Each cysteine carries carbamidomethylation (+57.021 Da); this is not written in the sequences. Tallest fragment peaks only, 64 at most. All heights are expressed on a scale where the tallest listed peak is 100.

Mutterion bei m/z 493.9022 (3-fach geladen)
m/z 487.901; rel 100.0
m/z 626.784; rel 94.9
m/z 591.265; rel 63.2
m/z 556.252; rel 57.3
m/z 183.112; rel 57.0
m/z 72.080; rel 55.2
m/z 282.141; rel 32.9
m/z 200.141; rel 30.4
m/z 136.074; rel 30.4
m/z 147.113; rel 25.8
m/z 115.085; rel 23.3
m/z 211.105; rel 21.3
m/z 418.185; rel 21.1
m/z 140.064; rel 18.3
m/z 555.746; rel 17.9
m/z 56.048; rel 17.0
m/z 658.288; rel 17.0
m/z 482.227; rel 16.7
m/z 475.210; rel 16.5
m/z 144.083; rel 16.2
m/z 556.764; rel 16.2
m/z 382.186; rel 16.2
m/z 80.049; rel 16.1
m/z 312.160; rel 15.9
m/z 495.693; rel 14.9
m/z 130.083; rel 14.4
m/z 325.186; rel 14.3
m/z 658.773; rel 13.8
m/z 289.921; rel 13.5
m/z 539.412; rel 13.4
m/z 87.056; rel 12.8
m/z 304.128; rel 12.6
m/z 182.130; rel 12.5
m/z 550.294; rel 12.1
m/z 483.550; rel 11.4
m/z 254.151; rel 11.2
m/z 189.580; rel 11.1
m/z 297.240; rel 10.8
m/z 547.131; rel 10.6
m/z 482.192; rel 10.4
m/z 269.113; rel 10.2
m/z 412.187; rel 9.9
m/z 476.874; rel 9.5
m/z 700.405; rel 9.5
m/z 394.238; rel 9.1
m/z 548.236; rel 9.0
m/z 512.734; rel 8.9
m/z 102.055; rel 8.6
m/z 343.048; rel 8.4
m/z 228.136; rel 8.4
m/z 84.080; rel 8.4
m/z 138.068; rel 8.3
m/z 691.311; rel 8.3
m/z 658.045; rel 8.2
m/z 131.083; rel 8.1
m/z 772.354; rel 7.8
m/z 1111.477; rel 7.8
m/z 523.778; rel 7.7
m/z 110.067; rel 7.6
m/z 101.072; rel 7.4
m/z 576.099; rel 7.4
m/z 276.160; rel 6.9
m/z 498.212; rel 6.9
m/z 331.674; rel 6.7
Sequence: QVAASNHMTTYEK
Reliability: 99%
Modified residues: none; Theoretical neutral mass: 1478.6824 Da; Precursor mass error: +1.6 ppm; Intensity explained: 50%; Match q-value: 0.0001; Organism: Haloferax mediterranei; Measured neutral mass: 1478.685 Da
Matched peaks: {"prec-H2O^3": 487.901, "y11^2": 626.784, "y10^2": 591.265, "Imm-V": 72.080, "b3-NH3": 282.141, "a2": 200.141, "Imm-Y": 136.074, "y1": 147.113, "b2-NH3": 211.105, "y9^2": 555.746, "b12-H2O^2": 658.288, "y5-H2O^2": 312.160, "b12-NH3^2": 658.773, "Imm-N": 87.056, "b10-NH3^2": 512.734, "Imm-E": 102.055, "b2": 228.136, "Imm-K-NH3": 84.080, "b7-NH3": 691.311, "y6": 772.354, "a1": 101.072, "y2": 276.160}

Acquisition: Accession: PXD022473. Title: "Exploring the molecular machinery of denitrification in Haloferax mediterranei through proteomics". Sample source (organism): Haloferax mediterranei ATCC 33500. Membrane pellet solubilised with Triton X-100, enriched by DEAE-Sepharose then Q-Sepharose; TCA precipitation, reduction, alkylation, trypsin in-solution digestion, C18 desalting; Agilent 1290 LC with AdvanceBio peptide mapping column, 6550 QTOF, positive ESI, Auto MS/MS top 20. Sample conditions: strain: R-4 (ATCC 33500); material: membrane fraction (detergent micelles); genotype: wild type; treatment: anaerobic with 50 mM nitrate (denitrifying); time: 6 days anaerobic incubation; medium: 20% salt water with 0.5% yeast extract; extract: Triton X-100 solubilised membrane proteins; method: reversed-phase peptide LC, positive ESI QTOF, Auto MS/MS. Digestion was done with trypsin. Note that fragmentation was by CID.